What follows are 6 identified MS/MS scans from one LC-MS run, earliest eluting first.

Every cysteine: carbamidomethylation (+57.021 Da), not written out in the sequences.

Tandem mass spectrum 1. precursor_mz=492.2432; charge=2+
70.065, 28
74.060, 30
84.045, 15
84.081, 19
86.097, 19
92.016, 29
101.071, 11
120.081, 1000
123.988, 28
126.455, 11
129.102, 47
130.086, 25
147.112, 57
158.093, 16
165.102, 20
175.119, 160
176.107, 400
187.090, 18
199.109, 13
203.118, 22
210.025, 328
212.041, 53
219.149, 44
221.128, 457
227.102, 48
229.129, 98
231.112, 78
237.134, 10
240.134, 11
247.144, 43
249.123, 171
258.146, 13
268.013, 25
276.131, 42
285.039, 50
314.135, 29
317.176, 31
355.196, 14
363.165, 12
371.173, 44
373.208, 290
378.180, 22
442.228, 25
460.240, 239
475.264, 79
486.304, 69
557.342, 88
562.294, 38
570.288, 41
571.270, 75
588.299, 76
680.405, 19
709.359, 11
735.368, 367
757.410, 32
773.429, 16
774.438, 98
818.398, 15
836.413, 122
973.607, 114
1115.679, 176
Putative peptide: FTFQSPEK
Certainty: 99%
Not ruled out: none found
Precursor mass error: -4.2 ppm | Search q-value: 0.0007
What each peak is:
120.081: F immonium
221.128: a2
735.368: y6
373.208: y3
460.240: y4
249.123: b2
836.413: y7
231.112: b2-H2O
588.299: y5
571.270: y5-NH3
147.112: y1
227.102: PE internal
129.102: y1-H2O
570.288: y5-H2O
74.060: T immonium
314.135: SPE internal
70.065: P immonium
442.228: y4-H2O
130.086: y1-NH3
378.180: b3-H2O
84.081: K-NH3 immonium
84.045: E-H2O immonium
818.398: y7-H2O
355.196: y3-H2O
258.146: y2-H2O
199.109: PE-CO internal
363.165: FQS internal
101.071: Q immonium

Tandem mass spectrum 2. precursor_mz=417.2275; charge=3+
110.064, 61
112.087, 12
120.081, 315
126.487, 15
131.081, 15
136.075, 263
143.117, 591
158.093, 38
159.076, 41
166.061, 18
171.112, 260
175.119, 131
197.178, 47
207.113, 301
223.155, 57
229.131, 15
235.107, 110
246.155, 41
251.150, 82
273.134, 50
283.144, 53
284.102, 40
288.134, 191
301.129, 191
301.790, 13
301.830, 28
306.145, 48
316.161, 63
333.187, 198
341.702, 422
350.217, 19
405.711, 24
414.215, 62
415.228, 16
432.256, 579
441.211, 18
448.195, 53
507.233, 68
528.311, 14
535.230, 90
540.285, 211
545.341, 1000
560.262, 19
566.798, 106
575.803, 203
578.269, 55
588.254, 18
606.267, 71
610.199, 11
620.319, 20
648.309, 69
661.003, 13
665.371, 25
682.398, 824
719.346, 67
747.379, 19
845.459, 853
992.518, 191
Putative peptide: VASFYHLVSAR
Certainty: 99%
Not ruled out: none found
Precursor mass error: -0.7 ppm | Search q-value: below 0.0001 | Species: Sordaria macrospora
What each peak is:
545.341: y5
845.459: y7
682.398: y6
143.117: a2
432.256: y4
341.702: y6++
120.081: F immonium
207.113: SF-CO internal
136.075: Y immonium
171.112: b2
540.285: y9++
575.803: y10++
333.187: y3
301.129: YH internal
288.134: ASF-H2O internal
175.119: y1
235.107: SF internal
566.798: y10-H2O++
535.230: SFYH internal
251.150: HL internal
316.161: y3-NH3
414.215: YHL internal
223.155: HL-CO internal
448.195: FYH internal
273.134: YH-CO internal
306.145: ASF internal
159.076: AS internal
246.155: y2
158.093: y1-NH3
665.371: y6-NH3
350.217: HLV internal
415.228: y4-NH3
229.131: y2-NH3
131.081: AS-CO internal
528.311: y5-NH3
112.087: R-NH3 immonium

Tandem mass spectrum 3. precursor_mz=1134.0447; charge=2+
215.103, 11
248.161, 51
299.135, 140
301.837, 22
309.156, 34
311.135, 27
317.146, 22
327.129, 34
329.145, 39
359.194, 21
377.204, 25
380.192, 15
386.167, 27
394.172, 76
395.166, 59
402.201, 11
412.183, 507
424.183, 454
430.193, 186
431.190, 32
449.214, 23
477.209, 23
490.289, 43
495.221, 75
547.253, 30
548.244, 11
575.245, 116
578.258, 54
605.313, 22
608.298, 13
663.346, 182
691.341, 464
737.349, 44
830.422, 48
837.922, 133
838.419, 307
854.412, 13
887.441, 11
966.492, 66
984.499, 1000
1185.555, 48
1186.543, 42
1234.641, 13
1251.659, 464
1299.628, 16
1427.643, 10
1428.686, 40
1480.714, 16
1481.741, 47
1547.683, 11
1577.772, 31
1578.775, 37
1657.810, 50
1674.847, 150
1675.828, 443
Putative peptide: [Acetyl]-ATNTYPPGGDPGIPGPQDIETK
Certainty: 99%
Not ruled out: none found
Precursor mass error: -0.2 ppm | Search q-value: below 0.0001 | Species: Sordaria macrospora
What each peak is:
984.499: y9
412.183: b4-H2O
1251.659: y12
424.183: PPGGD internal
430.193: b4
1674.847: y17
299.135: TNT-H2O internal
837.922: y17++
575.245: b5-H2O
495.221: PGPQD internal
966.492: y9-H2O
248.161: y2
1657.810: y17-NH3
830.422: y7
490.289: y4
329.145: b3
1578.775: y16 13C
327.129: PGGD internal
309.156: PPGG internal
1577.772: y16
311.135: b3-H2O
377.204: y3
605.313: y5
317.146: TNT internal
359.194: y3-H2O
1480.714: y15
380.192: PGPQ internal
1234.641: y12-NH3
887.441: y8
402.201: a4
215.103: b2

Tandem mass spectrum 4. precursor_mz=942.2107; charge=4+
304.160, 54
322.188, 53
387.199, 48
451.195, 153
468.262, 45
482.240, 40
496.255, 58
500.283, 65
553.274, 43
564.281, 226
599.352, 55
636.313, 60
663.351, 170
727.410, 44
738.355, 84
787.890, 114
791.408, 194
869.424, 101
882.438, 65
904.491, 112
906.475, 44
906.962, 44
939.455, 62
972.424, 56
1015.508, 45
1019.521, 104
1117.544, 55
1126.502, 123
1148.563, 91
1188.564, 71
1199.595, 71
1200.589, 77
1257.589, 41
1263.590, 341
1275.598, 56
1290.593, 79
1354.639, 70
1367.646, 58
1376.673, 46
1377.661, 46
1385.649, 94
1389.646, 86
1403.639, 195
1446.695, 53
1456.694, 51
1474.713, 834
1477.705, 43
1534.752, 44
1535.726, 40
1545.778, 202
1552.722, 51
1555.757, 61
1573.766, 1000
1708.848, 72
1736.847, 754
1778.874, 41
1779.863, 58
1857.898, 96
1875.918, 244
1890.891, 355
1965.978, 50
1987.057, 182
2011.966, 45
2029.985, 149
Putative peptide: LAHGATAETQHASQAVYPGPPFGTLDEDLQVLM[Oxidation]ER
Certainty: 99%
Not ruled out: none found
Precursor mass error: +0.9 ppm | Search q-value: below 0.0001 | Species: Sordaria macrospora
What each peak is:
1573.766: b16
1474.713: b15
1736.847: b17
1890.891: b19
1263.590: y10
1875.918: y16
564.281: y4
1545.778: a16
1403.639: b14
791.408: y6
663.351: y5
451.195: y3
2029.985: y18
904.491: y7
1019.521: y8
1857.898: y16-H2O
1385.649: b14-H2O
1148.563: y9
1200.589: y10-CH4SO 13C
1708.848: a17
1188.564: b12
1199.595: y10-CH4SO
500.283: y4-CH4SO
1555.757: b16-H2O
496.255: PGPPF internal
1779.863: y15 13C
1275.598: b13
1117.544: b11
599.352: y5-CH4SO
304.160: y2
322.188: b3
1456.694: b15-H2O
387.199: y6-H2O++
1376.673: y11
1015.508: y18++
2011.966: y18-H2O
727.410: y6-CH4SO
1534.752: y13
553.274: PGPPFG internal
1477.705: y12
1257.589: b13-H2O
1778.874: y15

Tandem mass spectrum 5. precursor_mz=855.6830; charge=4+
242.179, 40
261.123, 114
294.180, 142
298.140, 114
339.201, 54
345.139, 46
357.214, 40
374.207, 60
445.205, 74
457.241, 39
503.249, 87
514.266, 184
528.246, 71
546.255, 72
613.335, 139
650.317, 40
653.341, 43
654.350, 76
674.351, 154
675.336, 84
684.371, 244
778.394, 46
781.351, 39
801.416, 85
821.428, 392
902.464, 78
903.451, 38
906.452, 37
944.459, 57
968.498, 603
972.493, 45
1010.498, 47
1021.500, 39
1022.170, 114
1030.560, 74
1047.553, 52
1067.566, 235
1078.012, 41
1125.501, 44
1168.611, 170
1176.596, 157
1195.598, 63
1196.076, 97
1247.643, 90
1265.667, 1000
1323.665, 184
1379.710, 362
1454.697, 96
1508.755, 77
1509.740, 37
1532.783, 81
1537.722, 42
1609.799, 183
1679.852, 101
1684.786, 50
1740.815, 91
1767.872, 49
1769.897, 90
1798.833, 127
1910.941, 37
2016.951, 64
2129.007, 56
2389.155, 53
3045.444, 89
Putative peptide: DLKPEAFTKPYLEFMTENPTVFHAVGYFK
Certainty: 99%
Not ruled out: none found
Precursor mass error: +2.4 ppm | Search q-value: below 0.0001 | Species: Sordaria macrospora
What each peak is:
1265.667: y11
968.498: y8
821.428: y7
1379.710: y12
684.371: y6
1067.566: y9
514.266: y4
1609.799: y14
1168.611: y10
674.351: PEAFTK internal
294.180: y2
613.335: y5
261.123: PY internal
298.140: PEA internal
1679.852: b14
1740.815: y15
1247.643: y11-H2O
3045.444: y26-H2O
503.249: PYLE internal
801.416: b7
1532.783: b13
902.464: b8
1508.755: y13
654.350: b6
445.205: PEAF internal
1030.560: b9
546.255: PEAFT internal
2016.951: y17
374.207: PYL internal
944.459: y16++
339.201: b3-H2O
345.139: TEN internal
653.341: PTVFHA internal
1078.012: b18++
357.214: b3
650.317: PYLEF internal
457.241: y3

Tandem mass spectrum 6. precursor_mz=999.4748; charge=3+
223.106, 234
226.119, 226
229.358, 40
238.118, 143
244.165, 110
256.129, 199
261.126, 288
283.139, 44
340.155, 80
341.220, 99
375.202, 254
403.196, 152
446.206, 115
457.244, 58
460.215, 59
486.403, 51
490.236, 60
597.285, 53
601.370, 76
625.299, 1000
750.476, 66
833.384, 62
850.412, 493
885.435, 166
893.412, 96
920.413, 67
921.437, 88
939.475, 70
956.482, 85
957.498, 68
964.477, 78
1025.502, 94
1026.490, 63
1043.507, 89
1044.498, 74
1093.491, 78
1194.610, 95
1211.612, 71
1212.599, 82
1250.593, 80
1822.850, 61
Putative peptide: LM[Oxidation]ITAGPGQASPAPYGQTNGFAPQPTGFGF
Certainty: 90%
Not ruled out: none found
Precursor mass error: -5.0 ppm | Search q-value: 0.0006 | Species: Sordaria macrospora
What each peak is:
625.299: y6
850.412: y8
261.126: b2
223.106: y2
226.119: PQ internal
256.129: ASP internal
885.435: b9
403.196: PTGF internal
238.118: ASP-H2O internal
1025.502: b11-H2O
1043.507: b11
921.437: y9
956.482: b10
1211.612: b13
939.475: b10-NH3
1026.490: b11-NH3
833.384: y8-NH3
460.215: PTGFG internal
457.244: b4-H2O
283.139: PGQ internal

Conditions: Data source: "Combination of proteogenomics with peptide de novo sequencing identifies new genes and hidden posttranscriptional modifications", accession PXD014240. Biological source: Sordaria macrospora. Enzyme used for proteolysis: trypsin.